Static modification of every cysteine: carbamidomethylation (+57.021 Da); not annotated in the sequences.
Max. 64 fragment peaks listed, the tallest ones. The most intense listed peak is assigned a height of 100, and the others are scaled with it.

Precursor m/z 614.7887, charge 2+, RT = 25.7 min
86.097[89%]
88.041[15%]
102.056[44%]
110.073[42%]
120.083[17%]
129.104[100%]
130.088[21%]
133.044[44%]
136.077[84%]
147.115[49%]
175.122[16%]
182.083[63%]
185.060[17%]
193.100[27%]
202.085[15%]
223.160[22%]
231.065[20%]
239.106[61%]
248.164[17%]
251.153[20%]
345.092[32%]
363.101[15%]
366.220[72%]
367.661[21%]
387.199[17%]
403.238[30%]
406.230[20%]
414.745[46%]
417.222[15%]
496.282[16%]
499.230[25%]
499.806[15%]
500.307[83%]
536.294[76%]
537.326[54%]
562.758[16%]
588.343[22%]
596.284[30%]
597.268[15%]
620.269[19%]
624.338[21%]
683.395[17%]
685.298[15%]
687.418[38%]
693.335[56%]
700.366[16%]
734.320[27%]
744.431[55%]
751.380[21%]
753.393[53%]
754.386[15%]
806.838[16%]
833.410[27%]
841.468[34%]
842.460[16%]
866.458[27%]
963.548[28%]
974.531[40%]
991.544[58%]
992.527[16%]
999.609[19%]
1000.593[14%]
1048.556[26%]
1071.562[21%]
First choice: DSCIEAFGTTK, fairly high
Monoisotopic mass: 1227.5442 Da
Mass error: +15.2 ppm
Explained intensity: 28%
Protein: DNA-directed RNA polymerase I subunit RPA49 (POLR1E, Q9GZS1)
Taxon: Homo sapiens
Specificity: one end was not made by the enzyme
Order not shown by the fragments: D1-C3, A6-F7, G8-T9
Assignments:
  86.097 immonium L/I
  88.041 a1
  102.056 immonium E
  120.083 immonium F
  129.104 y1-18
  130.088 y1-17
  133.044 immonium C(cam)
  147.115 y1
  185.060 b2-18
  248.164 y2
  345.092 b3-18
  363.101 b3
  406.230 y4
  624.338 y6
  753.393 y7
  866.458 y8

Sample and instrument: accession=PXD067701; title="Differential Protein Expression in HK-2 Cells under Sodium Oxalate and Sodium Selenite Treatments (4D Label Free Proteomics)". Sample source (organism): Homo sapiens. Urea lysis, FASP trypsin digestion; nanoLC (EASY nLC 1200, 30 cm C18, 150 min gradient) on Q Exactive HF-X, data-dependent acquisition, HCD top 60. Sample details: strain: HK-2; material: cells; treatment: sodium oxalate. Enzyme used for proteolysis: trypsin. Fragmentation by HCD.